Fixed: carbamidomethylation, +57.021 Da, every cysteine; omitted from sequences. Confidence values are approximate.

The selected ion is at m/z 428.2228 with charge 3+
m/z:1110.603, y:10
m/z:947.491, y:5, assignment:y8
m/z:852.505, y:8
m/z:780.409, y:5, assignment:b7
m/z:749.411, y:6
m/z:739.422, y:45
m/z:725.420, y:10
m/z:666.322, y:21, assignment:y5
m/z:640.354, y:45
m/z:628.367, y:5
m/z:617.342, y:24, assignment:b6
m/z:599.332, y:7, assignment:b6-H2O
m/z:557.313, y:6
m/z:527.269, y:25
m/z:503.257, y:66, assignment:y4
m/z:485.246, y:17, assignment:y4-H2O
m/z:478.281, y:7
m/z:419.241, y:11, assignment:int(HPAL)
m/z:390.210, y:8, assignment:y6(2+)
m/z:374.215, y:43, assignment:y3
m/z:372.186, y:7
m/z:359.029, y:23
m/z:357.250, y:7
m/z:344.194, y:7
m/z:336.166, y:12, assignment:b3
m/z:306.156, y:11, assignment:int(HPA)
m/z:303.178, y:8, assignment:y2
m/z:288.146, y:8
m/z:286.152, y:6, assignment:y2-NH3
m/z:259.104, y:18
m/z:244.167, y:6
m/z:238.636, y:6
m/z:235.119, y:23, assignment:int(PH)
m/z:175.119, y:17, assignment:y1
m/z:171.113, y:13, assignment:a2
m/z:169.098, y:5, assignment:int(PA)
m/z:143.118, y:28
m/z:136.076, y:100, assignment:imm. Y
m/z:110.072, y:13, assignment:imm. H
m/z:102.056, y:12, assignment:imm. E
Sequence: TPHPALYEAQR (0.99)
Modifications: none
Chemical formula: C57H87N17O17
Explained intensity: 61%
Order taken from the database: T1-H3, P4-A5

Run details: The sample comes from Enterobacter cloacae. Recorded for this sample: strain: ATCC 23355; material: cell lysate; extract: streptavidin enrichment of click-labelled proteins. Protein digestion was performed with trypsin. Run on Q Exactive Plus. Peaks come from MaxQuant's processed lists, in which most multiply charged fragments are given as 1+.